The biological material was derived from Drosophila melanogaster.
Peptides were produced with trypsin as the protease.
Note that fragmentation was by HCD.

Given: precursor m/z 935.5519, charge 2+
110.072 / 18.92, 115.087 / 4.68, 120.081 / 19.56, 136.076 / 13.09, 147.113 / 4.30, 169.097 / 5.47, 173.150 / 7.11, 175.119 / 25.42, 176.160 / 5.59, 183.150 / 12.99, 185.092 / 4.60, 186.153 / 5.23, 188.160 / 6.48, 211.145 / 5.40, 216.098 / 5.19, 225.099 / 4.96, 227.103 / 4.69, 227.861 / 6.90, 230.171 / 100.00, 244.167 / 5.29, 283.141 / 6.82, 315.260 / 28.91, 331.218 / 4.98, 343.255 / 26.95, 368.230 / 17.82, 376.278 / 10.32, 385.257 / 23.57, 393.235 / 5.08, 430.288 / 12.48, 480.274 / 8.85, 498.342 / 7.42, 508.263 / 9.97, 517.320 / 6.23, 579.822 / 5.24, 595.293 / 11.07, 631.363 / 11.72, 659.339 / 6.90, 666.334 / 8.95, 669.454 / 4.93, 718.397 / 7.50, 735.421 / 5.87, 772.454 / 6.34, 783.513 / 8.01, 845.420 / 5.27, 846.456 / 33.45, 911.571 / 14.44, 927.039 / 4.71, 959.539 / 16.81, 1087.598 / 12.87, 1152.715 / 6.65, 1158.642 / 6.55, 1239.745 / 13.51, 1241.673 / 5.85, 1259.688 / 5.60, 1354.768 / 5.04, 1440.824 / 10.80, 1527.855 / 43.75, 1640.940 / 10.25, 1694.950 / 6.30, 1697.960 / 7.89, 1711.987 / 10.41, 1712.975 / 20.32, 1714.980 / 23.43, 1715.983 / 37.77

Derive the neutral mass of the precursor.
1869.089 Da [(m/z − 1.00728) × 2].

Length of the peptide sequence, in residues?
It contains 15 residues.

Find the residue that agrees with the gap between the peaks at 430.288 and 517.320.
The gap equals 87.032 and corresponds to serine (S), which has a residue mass of 87.032.

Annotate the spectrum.
230.171 whole tag, 1527.855 y14, 846.456 b6, 315.260 a1, 343.255 b1, 175.119 y1, 385.257 y3, 368.230 y3-NH3, 959.539 b7, 911.571 y8, 1239.745 y11, 183.150 int LP-CO, 1087.598 b8, 430.288 b2, 631.363 b4, 1440.824 y13, 783.513 y7, 718.397 b5, 498.342 y4, 1152.715 y10, 1158.642 b9, 517.320 b3, 1241.673 b10-H2O, 1259.688 b10, 211.145 int LP, 216.098 int SQ, 1354.768 b11-H2O, 927.039 precursor-NH3²⁺

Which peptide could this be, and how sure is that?
[+229.1629]-ISSNSQIQATLLPIR (confidence 99%)

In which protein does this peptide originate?
GMP synthase (glutamine-hydrolyzing) (bur, Q8WSN4), residues 490 to 504.

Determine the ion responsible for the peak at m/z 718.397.
It is b5 at m/z 718.397: the first 5 residues (ISSNS), charge 1+.